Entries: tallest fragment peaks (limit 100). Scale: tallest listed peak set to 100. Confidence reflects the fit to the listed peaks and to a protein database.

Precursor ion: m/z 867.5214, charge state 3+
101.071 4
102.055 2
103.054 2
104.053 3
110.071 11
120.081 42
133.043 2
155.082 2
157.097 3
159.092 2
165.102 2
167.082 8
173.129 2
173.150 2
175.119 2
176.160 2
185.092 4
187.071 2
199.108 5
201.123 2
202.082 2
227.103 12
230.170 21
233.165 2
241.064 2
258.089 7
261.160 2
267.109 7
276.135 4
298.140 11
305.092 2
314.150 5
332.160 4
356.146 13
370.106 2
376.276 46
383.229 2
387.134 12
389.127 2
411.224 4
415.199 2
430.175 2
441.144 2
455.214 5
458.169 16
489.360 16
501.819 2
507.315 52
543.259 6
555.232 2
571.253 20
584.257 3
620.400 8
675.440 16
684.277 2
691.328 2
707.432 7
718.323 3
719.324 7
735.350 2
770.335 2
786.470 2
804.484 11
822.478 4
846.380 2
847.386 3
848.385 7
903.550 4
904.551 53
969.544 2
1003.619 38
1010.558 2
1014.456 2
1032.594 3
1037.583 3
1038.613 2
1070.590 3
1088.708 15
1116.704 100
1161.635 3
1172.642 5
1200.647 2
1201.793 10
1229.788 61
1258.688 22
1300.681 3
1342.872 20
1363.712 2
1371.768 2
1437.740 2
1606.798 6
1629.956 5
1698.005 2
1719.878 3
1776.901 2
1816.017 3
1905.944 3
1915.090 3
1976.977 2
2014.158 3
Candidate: (tmt)-TK(tmt)TDVLILPEEVEWIK(tmt) [99%]
Formula: C113[13C]12H205N22[15N]3O33 | Theoretical neutral mass: 2599.5445 Da | Share of listed intensity explained: 57% | Backbone bonds with an ion: 12 of 15 | Precursor neutral mass: 2599.542 Da | Order not fixed by the main ion series: T1-D4
Assigned peaks: imm E at 102.055; imm W at 159.092; PE-28 internal at 199.108; PE internal at 227.103; cleaved tag at 230.170; PEE internal at 356.146; y1 at 376.276; VEW internal at 415.199; PEEV internal at 455.214; y2 at 489.360; PEEVE internal at 584.257; y3 at 675.440; PEEVEW internal at 770.335; y4-18 at 786.470; y4 at 804.484; y5 at 903.550; b4 at 904.551; b5 at 1003.619; y6 at 1032.594; a6 at 1088.708; b6 at 1116.704; y7 at 1161.635; a7 at 1201.793; b7 at 1229.788; y8 at 1258.688; b8 at 1342.872; y9 at 1371.768; b11 at 1698.005

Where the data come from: Sampled organism(s): Homo sapiens. Peptides were produced with trypsin as the protease. Instrument of acquisition: Q Exactive HF-X. Where isotope peaks gave a fragment's charge, it was converted to its singly charged m/z.